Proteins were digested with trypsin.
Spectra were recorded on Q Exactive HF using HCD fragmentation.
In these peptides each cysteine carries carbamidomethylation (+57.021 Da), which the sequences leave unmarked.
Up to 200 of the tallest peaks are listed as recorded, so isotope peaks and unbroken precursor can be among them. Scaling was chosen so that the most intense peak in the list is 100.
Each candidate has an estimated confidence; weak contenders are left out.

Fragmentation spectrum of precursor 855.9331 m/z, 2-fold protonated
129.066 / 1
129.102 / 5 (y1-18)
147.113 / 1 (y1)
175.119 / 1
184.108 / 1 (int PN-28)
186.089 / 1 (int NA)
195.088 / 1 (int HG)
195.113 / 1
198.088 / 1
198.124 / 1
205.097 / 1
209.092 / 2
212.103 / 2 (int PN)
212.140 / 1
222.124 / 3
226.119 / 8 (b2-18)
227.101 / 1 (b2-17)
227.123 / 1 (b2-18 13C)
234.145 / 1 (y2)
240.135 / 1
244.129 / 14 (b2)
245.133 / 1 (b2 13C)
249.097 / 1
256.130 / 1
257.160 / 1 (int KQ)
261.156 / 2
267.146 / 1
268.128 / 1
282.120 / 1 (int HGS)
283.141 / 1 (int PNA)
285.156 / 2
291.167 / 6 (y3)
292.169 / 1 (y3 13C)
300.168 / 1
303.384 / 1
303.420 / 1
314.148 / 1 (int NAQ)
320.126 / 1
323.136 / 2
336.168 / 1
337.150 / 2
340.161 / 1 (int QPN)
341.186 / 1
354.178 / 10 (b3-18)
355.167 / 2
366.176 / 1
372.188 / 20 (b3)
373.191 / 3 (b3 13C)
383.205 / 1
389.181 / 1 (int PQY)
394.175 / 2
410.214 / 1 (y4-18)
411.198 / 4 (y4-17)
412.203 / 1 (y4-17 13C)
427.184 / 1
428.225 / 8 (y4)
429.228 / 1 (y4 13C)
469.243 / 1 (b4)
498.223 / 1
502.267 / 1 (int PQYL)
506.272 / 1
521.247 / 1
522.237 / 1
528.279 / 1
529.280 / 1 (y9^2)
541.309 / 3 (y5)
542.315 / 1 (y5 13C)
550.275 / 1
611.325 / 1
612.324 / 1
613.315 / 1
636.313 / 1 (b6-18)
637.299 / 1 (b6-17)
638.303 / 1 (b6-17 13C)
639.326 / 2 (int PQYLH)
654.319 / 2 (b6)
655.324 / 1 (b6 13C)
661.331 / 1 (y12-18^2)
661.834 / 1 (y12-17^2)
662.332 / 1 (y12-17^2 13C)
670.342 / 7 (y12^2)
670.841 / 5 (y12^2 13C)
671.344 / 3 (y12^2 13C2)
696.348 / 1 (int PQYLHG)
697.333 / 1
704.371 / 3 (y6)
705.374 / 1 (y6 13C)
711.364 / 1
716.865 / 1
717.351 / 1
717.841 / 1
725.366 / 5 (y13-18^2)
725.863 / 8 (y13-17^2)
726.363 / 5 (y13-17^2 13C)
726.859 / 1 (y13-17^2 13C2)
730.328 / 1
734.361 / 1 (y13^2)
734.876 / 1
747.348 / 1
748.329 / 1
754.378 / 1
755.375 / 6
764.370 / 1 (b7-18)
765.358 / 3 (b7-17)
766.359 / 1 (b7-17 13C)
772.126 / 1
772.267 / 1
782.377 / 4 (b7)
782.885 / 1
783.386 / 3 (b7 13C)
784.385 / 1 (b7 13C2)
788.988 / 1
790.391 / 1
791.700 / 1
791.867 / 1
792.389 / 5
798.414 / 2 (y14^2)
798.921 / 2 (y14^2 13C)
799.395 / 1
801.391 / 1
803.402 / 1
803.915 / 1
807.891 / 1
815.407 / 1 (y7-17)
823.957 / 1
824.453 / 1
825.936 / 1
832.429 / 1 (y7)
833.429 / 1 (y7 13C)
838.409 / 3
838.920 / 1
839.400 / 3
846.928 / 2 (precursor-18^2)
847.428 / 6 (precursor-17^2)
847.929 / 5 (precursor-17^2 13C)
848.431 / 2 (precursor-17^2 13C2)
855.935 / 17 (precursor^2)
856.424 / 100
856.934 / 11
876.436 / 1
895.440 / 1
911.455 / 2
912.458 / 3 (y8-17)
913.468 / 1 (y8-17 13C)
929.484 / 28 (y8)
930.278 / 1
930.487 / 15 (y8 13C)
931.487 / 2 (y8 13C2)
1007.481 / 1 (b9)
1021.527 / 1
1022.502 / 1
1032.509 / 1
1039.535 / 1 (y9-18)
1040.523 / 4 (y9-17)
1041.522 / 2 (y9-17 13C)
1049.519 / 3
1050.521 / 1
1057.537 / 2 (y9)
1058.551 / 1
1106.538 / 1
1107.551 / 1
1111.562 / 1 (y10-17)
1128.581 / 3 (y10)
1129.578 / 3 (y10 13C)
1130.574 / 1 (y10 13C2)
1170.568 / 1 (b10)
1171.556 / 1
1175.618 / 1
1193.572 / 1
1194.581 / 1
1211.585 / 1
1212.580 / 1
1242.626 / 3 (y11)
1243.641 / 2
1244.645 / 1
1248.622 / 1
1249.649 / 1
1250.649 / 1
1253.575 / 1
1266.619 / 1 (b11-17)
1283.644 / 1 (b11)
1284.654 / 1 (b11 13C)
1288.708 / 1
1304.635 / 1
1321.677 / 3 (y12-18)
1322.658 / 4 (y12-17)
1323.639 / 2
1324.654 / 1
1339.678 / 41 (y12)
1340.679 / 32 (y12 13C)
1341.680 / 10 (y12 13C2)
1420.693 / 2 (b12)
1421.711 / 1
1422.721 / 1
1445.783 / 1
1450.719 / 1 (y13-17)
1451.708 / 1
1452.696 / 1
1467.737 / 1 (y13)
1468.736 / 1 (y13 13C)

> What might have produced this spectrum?
- DKQPNAQPQYLHGSK: near certain, 99%

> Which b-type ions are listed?
b2, b3, b4, b6, b7, b9, b10, b11 and b12.

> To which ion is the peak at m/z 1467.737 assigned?
The peak at m/z 1467.737 comes from y13, that is, the last 13 residues (QPNAQPQYLHGSK), charge 1+.

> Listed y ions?
y1, y2, y3, y4, y5, y6, y7, y8, y9, y10, y11, y12, y13 and y14.